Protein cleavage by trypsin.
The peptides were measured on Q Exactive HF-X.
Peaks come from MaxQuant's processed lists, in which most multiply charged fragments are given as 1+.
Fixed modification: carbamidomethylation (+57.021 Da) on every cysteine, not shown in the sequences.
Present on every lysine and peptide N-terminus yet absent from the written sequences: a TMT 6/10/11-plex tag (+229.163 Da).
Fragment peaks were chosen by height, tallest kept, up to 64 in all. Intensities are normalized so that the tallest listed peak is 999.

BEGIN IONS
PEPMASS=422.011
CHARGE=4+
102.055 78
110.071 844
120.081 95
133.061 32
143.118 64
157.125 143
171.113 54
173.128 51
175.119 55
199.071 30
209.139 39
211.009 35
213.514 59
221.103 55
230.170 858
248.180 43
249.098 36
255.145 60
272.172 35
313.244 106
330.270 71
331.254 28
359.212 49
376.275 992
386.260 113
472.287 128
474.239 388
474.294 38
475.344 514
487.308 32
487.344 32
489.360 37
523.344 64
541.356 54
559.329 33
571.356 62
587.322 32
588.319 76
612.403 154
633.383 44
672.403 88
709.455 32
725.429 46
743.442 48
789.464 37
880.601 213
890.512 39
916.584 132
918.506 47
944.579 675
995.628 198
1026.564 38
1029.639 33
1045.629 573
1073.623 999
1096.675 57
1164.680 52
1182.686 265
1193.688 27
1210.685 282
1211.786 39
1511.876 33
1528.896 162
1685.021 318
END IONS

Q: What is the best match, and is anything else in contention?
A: EDIKEHVK
Chance of being right: 0.99
Other candidates: nothing close

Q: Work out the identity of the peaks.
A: 376.275: y1 | 475.344: y2 | 612.403: y3 | 1211.786: y6 | 359.212: b1 | 474.239: b2 | 587.322: b3 | 944.579: b4 | 1073.623: b5 | 1210.685: b6 | 559.329: a3 | 916.584: a4 | 1045.629: a5 | 1182.686: a6 | 1685.021: prec | 487.308: int(KE) | 102.055: E immonium | 110.071: H immonium | 230.170: intact tag

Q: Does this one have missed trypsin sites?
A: Uncut after K4; total 1.

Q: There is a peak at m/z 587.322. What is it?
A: The ion b3 gives the peak at m/z 587.322; it corresponds to the first 3 residues (EDI), charge 1+.

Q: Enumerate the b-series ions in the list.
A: b1, b2, b3, b4, b5 and b6.